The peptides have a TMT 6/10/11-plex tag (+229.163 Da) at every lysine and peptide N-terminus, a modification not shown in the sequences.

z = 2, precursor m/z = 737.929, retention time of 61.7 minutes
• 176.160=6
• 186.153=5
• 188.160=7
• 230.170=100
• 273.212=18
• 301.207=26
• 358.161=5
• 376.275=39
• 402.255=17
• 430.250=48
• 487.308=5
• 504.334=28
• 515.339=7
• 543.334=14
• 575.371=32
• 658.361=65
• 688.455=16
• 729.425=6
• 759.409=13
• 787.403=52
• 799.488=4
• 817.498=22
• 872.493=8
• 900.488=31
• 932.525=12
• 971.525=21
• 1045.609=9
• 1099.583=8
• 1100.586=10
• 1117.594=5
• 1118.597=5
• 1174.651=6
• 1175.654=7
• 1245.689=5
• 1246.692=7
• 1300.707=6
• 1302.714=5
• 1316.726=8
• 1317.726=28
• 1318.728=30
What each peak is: y1 +K 376.275, y2 +Q 504.334, y3 +A 575.371, y4 +L 688.455, y5 +E 817.498, y6 +D 932.525, y7 +L 1045.609, y8 +E 1174.651, b1 +A 301.207, b2 +E 430.250, b3 +L 543.334, b4 +D 658.361, b5 +E 787.403, b6 +L 900.488, b7 +A 971.525, b8 +Q 1099.583, y2-NH3 487.308, y5-H2O 799.488, a1 273.212, a2 402.255, a3 515.339, a5 759.409, a6 872.493, int ELD 358.161, intact tag 230.170, b8 13C 1100.586, y8 13C 1175.654
Match: AELDELAQK [0.99]
Molecular formula: C59[13C]8H113N13[15N]2O21
Calculated mass: 1473.8445 Da
Share of listed intensity explained: 84%
Neutral mass: 1473.843 Da
Residues whose order the peaks leave open: none

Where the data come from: Sample source (organism): Drosophila melanogaster. Recorded for this sample: run type: fraction series; strain: w1118; material: thorax (skeletal muscle), male; mixed conditions: age 1 week and 8 weeks; fraction: 7. Enzymatic digestion was performed using trypsin. Instrument used: Orbitrap Fusion. Fragmentation used: HCD.